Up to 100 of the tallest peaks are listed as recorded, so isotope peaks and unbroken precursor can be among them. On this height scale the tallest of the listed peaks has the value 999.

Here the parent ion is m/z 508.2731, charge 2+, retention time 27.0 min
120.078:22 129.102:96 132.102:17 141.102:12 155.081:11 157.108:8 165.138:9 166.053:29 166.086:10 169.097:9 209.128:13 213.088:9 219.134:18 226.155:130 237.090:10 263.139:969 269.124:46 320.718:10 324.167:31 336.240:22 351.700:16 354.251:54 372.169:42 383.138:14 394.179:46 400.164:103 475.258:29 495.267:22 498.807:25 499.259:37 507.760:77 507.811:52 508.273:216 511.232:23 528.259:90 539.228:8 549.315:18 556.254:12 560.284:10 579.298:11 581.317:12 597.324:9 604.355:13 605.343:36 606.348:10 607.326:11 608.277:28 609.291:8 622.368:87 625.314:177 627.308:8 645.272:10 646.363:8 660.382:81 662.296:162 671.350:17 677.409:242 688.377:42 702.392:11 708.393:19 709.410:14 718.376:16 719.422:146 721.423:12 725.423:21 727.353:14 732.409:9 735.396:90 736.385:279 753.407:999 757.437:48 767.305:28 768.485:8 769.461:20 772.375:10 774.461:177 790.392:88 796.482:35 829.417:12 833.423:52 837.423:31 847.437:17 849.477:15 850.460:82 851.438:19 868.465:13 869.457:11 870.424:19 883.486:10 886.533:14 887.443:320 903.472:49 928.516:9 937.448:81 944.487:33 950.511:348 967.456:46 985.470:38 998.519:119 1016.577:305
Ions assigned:
m/z 753.407: b7
m/z 263.139: y2
m/z 887.443: y8
m/z 736.385: b7-NH3
m/z 508.273: parent++
m/z 625.314: int. PKPGNM
m/z 662.296: y6
m/z 226.155: b2
m/z 400.164: int. PGNM
m/z 735.396: b7-H2O
m/z 790.392: y7
m/z 622.368: b6
m/z 850.460: b8
m/z 354.251: b3
m/z 269.124: int. PGN
m/z 394.179: y3
m/z 605.343: b6-NH3
m/z 336.240: b3-H2O
m/z 870.424: y8-NH3
m/z 604.355: b6-H2O
m/z 209.128: b2-NH3
m/z 155.081: int. PG
m/z 606.348: b6-NH3 13C
m/z 645.272: y6-NH3
m/z 166.086: y1
Possible identities: {"KPKPGNMPF": "near certain"}
Modified residues: none
Bonds covered: 6 of 8
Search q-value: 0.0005
Taxon: Homo sapiens
Precursor neutral mass: 1014.532 Da

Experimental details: This sample is of Homo sapiens origin. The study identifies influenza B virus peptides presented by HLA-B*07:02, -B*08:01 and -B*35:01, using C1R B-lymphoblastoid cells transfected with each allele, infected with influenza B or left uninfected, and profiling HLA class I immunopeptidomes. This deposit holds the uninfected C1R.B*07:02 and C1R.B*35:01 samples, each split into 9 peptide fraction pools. Sample details: strain: C1R.B*07:02; material: B-lymphoblastoid cells; genotype: transfected with HLA-B*07:02; treatment: uninfected; extract: HLA class I peptides immunopurified with W6/32 antibody; fraction: pool 5. No protease was added before measurement. Spectra were acquired on Q Exactive.